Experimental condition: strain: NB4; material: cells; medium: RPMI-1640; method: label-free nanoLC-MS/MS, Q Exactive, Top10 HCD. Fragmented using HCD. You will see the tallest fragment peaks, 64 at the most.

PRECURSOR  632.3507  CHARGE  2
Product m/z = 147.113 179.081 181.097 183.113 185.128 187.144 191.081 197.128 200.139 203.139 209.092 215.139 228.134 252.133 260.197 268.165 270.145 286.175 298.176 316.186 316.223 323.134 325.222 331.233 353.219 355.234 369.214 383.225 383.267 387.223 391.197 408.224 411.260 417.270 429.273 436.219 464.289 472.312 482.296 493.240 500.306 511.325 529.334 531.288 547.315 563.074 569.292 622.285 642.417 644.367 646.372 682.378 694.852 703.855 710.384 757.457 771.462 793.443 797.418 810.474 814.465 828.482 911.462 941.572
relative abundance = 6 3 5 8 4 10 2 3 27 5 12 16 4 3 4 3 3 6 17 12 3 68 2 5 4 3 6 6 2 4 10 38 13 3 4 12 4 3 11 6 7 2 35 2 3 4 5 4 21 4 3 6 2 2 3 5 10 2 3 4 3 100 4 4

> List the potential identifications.
(pyro)-QPNIGELPTALK, 99%

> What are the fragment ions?
147.113 -> y1, 181.097 -> a2, 185.128 -> int AL, 191.081 -> b2-H2O, 200.139 -> int NI-CO, 209.092 -> b2, 228.134 -> int NI, 252.133 -> int PTA-H2O, 260.197 -> y2, 268.165 -> int TAL-H2O, 270.145 -> int PTA, 286.175 -> int TAL, 323.134 -> b3, 331.233 -> y3, 408.224 -> a4, 436.219 -> b4, 493.240 -> b5, 511.325 -> y5-H2O, 529.334 -> y5, 622.285 -> b6, 642.417 -> y6, 771.462 -> y7, 810.474 -> y8-H2O, 828.482 -> y8, 941.572 -> y9

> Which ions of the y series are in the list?
y1, y2, y3, y5, y6, y7, y8 and y9.

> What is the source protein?
Cytoskeleton-associated protein 5 (CKAP5, Q14008), residues 895 to 906.

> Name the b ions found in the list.
b2, b3, b4, b5 and b6.